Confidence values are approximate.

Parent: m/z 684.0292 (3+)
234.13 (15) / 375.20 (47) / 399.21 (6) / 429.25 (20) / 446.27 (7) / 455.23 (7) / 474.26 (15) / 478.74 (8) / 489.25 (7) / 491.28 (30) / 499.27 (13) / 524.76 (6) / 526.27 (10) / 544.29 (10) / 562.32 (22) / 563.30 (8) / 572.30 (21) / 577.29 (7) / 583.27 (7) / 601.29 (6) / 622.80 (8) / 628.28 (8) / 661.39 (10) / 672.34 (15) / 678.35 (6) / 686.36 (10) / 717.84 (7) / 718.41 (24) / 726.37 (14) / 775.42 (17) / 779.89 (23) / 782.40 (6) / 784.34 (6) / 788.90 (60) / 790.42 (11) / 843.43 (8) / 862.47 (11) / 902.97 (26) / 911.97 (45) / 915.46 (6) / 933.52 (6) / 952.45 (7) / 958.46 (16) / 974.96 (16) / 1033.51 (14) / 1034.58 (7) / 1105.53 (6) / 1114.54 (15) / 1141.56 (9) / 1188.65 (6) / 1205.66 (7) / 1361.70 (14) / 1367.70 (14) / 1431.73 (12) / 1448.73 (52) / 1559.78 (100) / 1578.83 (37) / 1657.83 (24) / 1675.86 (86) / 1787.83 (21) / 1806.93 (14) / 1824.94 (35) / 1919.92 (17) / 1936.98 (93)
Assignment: INFVQSEKAGNSGGVATGVSK
Certainty: very high, 99%
Could also be: none in contention
Elemental formula: C87H144N26O31; Monoisotopic mass: 2049.0491 Da; Explained intensity: 62%; Bonds covered: 13 of 20; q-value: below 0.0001; Taxon: Flavobacterium johnsoniae; Neutral mass: 2049.066 Da
What each peak is: 1559.78: b16; 1936.98: y20; 1675.86: y18; 788.90: y17^2+; 1448.73: y16; 375.20: b3; 911.97: y19^2+; 491.28: y5; 902.97: y19-H2O^2+; 718.41: y8; 1657.83: y18-H2O; 779.89: y17-H2O^2+; 562.32: y6; 1919.92: y20-NH3; 775.42: y9; 672.34: b6-NH3; 474.26: y5-NH3; 1361.70: y15; 1033.51: y12; 1431.73: y16-NH3; 862.47: y10; 661.39: y7; 678.35: prec-NH3^3+

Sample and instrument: The sample is from Flavobacterium johnsoniae. The proteins underwent trypsin digestion. For these measurements the instrument was timsTOF Pro.